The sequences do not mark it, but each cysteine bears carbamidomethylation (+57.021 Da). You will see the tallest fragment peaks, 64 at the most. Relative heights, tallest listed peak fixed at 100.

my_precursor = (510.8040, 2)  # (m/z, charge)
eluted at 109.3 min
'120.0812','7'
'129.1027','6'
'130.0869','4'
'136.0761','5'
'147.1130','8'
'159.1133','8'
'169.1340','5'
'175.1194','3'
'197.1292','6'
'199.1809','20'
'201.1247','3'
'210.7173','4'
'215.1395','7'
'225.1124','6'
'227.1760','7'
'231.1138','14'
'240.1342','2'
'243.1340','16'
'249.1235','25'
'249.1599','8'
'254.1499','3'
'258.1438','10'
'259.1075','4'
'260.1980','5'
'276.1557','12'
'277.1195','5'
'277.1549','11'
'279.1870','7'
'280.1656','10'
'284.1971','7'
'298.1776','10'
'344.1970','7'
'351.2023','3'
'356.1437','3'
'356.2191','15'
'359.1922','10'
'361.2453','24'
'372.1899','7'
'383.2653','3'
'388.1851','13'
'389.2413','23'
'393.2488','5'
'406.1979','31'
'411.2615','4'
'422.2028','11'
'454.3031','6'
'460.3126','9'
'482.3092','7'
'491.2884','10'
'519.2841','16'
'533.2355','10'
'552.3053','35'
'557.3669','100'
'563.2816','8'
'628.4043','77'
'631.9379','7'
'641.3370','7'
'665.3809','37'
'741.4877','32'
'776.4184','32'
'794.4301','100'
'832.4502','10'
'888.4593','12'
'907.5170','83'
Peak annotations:
- y6, 794.4301
- y7, 907.5170
- y5, 665.3809
- y4, 552.3053
- y6-H2O, 776.4184
- int EIY, 406.1979
- y3, 389.2413
- a2, 199.1809
- int LEIY, 519.2841
- b3, 356.2191
- int EIY-H2O, 388.1851
- y2, 276.1557
- y2-H2O, 258.1438
- y1, 147.1130
- b2, 227.1760
- y1-H2O, 129.1027
- immonium Y, 136.0761
- y1-NH3, 130.0869
Proposed peptide: ILEIYIEK (confident, 99%)
Mods: none
Error: +3.1 ppm
Share of listed intensity explained: 45%
Bond coverage: 7 of 7
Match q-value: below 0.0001
Protein match: DnaJ domain-containing protein (BN1205_095340, A0A125YKU7)
Precursor neutral mass: 1019.593 Da

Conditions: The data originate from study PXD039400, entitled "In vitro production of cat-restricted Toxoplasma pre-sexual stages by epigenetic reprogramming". Species in the dataset: Homo sapiens and Toxoplasma gondii RH. Sample details: strain: RH AP2XII-1 mAID / AP2XI-2 mAID; material: infected human foreskin fibroblast cells; genotype: AP2XII-1 and AP2XI-2 conditional double knockdown (auxin-inducible degron); treatment: indole-3-acetic acid (AP2 depletion); time: 48 h; medium: DMEM with 10% fetal bovine serum. The protein sample was treated with trypsin for digestion. The instrument was Q Exactive HF.